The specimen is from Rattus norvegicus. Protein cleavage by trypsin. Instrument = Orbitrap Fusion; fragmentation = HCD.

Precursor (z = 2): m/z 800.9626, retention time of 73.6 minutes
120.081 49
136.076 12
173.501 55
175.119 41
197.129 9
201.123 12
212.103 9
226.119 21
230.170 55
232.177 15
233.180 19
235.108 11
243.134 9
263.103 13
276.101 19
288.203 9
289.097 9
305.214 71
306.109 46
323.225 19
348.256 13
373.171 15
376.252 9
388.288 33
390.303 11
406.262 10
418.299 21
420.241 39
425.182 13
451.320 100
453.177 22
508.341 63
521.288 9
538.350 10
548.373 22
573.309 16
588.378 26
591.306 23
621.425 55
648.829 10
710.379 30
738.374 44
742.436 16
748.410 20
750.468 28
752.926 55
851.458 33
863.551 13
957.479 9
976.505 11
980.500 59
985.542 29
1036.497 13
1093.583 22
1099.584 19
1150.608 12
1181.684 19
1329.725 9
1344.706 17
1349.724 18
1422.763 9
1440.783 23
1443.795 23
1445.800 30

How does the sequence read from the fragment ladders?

Precursor (2+) at m/z 800.9626: neutral mass 1599.911 Da.

For the y series, read from the C-terminus and start from water plus a proton (19.018):
y1 451.320: +432.302 = K(+304.21)
y2 508.341: +57.021 = G
y3 621.425: +113.084 = L/I
y4 750.468: +129.043 = E
y5 863.551: +113.083 = L/I
y ion 1181.684: +318.133 = unidentified residues
Mass difference, last y ion to MH+: 419.23 = D with the terminal +304.21

Starting from a proton (1.007), the b series reads from the N-terminus:
b1 420.241: +419.234 = D with the terminal +304.21
b3 591.306: +171.065 = a gap (could be G + N, in either order)
b4 738.374: +147.068 = F
b5 851.458: +113.084 = L/I
b6 980.500: +129.042 = E
b7 1093.583: +113.083 = L/I
b8 1150.608: +57.025 = G
Subtracting water and the last b ion from MH+: 432.30 = K(+304.21)

Sequence with mass gaps: [TMTpro]-D<gap 171.065>FLELGK[TMTpro]. Leu and Ile weigh the same, so both are written L.

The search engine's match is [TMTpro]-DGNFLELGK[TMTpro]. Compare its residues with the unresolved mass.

GN accounts for the 171.065 gap (calc. 171.064).
Whole peptide: calculated 1599.912 Da, measured 1599.911.

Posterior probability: 0.99
Assignments:
- 120.08: immonium F
- 305.21: whole tag
- 420.24: b1
- 451.32: y1
- 508.34: y2
- 591.31: b3
- 621.43: y3
- 710.38: a4
- 738.37: b4
- 750.47: y4
- 851.46: b5
- 863.55: y5
- 980.50: b6
- 1093.58: b7
- 1150.61: b8
- 1181.68: y8